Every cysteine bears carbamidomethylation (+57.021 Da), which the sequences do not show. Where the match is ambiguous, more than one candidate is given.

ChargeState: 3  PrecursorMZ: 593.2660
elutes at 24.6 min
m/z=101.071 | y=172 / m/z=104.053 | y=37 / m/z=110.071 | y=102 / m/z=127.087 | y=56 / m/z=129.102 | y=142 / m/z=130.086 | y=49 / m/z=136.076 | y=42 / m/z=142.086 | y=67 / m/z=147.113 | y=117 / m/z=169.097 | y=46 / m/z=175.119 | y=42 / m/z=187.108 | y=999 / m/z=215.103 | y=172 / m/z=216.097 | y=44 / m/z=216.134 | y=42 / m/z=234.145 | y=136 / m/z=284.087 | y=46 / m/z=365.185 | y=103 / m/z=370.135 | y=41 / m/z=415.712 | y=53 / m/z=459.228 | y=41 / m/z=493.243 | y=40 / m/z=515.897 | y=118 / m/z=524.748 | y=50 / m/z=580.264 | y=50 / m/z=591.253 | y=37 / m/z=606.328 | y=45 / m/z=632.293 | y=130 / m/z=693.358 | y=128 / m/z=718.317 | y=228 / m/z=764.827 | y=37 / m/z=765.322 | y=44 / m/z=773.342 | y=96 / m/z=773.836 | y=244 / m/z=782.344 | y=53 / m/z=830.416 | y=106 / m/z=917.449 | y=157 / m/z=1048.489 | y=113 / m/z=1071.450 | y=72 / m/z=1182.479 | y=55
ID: DVQGDSQMSHSLQMSK
Match confidence: 99%
Elemental formula: C70H116N22O28S2
Calculated mass: 1776.7771 Da
Precursor mass error: -0.5 ppm
Matched intensity: 84%
Cleavages seen: 12 of 15
Observed mass: 1776.776 Da
Explained peaks:
m/z=101.071 | y=172 | ann=immonium Q / m/z=104.053 | y=37 | ann=immonium M / m/z=110.071 | y=102 | ann=immonium H / m/z=127.087 | y=56 | ann=none / m/z=129.102 | y=142 | ann=y1-H2O+ / m/z=130.086 | y=49 | ann=y1-NH3+ / m/z=136.076 | y=42 | ann=none / m/z=142.086 | y=67 | ann=none / m/z=147.113 | y=117 | ann=y1+ / m/z=169.097 | y=46 | ann=none / m/z=175.119 | y=42 | ann=none / m/z=187.108 | y=999 | ann=a2+ / m/z=215.103 | y=172 | ann=b2+ / m/z=216.097 | y=44 | ann=SQ internal / m/z=216.134 | y=42 | ann=y2-H2O+ / m/z=234.145 | y=136 | ann=y2+ / m/z=284.087 | y=46 | ann=none / m/z=365.185 | y=103 | ann=y3+ / m/z=370.135 | y=41 | ann=none / m/z=415.712 | y=53 | ann=y7++ / m/z=459.228 | y=41 | ann=y8++ / m/z=493.243 | y=40 | ann=y4+ / m/z=515.897 | y=118 | ann=none / m/z=524.748 | y=50 | ann=y9++ / m/z=580.264 | y=50 | ann=y10-NH3++ / m/z=591.253 | y=37 | ann=none / m/z=606.328 | y=45 | ann=y5+ / m/z=632.293 | y=130 | ann=y11++ / m/z=693.358 | y=128 | ann=y6+ / m/z=718.317 | y=228 | ann=y13++ / m/z=764.827 | y=37 | ann=none / m/z=765.322 | y=44 | ann=none / m/z=773.342 | y=96 | ann=y14-H2O++ / m/z=773.836 | y=244 | ann=y14-NH3++ / m/z=782.344 | y=53 | ann=y14++ / m/z=830.416 | y=106 | ann=y7+ / m/z=917.449 | y=157 | ann=y8+ / m/z=1048.489 | y=113 | ann=y9+ / m/z=1071.450 | y=72 | ann=none / m/z=1182.479 | y=55 | ann=none

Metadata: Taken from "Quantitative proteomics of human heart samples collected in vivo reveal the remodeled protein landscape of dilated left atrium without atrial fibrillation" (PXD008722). Organism: Homo sapiens. Sample details: material: right atrium biopsy; clinical group: mitral valve regurgitation; fraction: 10. The protease used was trypsin. Peptides were fragmented with HCD and the spectra were recorded on Q Exactive.